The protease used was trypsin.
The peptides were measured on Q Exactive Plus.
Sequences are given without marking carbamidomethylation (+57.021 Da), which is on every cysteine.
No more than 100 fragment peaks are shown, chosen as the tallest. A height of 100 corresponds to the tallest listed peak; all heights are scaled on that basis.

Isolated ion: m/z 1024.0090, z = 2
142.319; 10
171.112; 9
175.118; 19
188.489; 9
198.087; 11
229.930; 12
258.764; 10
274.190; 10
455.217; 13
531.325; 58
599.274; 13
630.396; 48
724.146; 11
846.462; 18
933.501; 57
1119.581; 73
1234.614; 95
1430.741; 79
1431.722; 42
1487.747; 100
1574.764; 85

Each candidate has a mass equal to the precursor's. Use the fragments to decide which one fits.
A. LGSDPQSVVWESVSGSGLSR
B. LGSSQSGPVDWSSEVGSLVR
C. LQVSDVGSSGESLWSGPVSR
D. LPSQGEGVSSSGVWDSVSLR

Candidate B. b and y ions with a match: 2 for A, 12 for B, 1 for C and 1 for D.

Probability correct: 99%
Peak assignments:
b2	171.11
y1	175.12
y2	274.19
b5-H2O	455.22
y5	531.33
b7-H2O	599.27
y6	630.40
y8	846.46
y9	933.50
y10	1119.58
y11	1234.61
y13	1430.74
y14	1487.75
y15	1574.76